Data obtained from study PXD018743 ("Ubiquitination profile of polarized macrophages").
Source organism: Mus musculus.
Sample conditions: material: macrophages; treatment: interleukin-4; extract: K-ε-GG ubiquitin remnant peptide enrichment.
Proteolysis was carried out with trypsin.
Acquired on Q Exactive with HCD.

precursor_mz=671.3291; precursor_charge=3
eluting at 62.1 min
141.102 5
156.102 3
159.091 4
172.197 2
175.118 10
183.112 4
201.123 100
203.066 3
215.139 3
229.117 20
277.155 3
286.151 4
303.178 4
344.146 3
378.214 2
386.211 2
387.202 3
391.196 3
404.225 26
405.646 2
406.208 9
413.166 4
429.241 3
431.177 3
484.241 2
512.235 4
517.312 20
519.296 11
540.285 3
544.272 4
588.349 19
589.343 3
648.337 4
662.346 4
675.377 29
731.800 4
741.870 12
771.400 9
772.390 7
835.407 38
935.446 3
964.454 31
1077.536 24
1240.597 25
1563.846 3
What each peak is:
| m/z | ion |
|---|---|
| 175.12 | y1 |
| 201.12 | a2 |
| 203.07 | DS internal |
| 215.14 | LT internal |
| 229.12 | b2 |
| 277.16 | YL internal |
| 286.15 | y2-NH3 |
| 303.18 | y2 |
| 344.15 | b3 |
| 378.21 | K[+114.0429]Y-CO internal |
| 386.21 | y3-H2O |
| 387.20 | y3-NH3 |
| 404.23 | y3 |
| 406.21 | K[+114.0429]Y internal |
| 413.17 | b4-H2O |
| 431.18 | b4 |
| 512.24 | b5-H2O |
| 517.31 | y4 |
| 544.27 | DSVK[+114.0429] internal |
| 588.35 | y5 |
| 648.34 | K[+114.0429]YLE internal |
| 675.38 | y6 |
| 741.87 | y11++ |
| 772.39 | b6 |
| 835.41 | y7 |
| 935.45 | b7 |
| 964.45 | y8 |
| 1077.54 | y9 |
| 1240.60 | y10 |
Best hit: DIDSVK[+114.0429]YLEC[+57.0215]SALTQR - 99%
Modifications: a diglycine remnant of ubiquitin on K6 and carbamidomethylation on C10
Calculated monoisotopic mass: 2010.9681 Da
Mass error: -1.3 ppm
Protein's organism: Mus musculus
Order taken from the database: D1-I2